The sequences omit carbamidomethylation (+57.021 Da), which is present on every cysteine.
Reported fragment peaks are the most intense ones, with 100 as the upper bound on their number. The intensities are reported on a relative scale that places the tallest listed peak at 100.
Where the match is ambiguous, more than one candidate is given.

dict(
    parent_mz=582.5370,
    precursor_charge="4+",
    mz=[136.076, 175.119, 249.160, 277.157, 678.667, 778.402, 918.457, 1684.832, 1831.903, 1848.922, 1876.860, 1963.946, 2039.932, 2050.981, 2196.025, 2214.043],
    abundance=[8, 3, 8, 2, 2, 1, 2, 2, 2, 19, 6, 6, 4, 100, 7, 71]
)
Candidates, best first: {"IYSDFEQIRQEIERETDR": "90%"}
Modifications: none; Theoretical neutral mass: 2326.1190 Da; Precursor mass error: -0.0 ppm; Matched intensity: 95%; Bonds covered: 6 of 17; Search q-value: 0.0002; From protein: dynamin GTPase (LOC113508433, A0A7E5X4C8); Precursor neutral mass: 2326.119 Da; Stretches of unproven order: F5-E11, I12-D17
Interpreted peaks: 136.08 imm(Y), 175.12 y_1, 249.16 a_2, 277.16 b_2, 778.40 y_12-NH3^2, 918.46 y_7, 1684.83 y_13-NH3, 1831.90 y_14-NH3, 1848.92 y_14, 1963.95 y_15, 2050.98 y_16, 2196.03 y_17-H2O, 2214.04 y_17

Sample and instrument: Species in the dataset: Spodoptera frugiperda and Trichoplusia ni. The sample: strain: High Five; material: cells; extract: tryptic peptides, high pH reversed-phase prefractionated; method: MaxQuant Andromeda peak list, HCD FTMS. The digestion used trypsin. Fragment m/z values are singly charged equivalents where a charge could be assigned, and as recorded otherwise.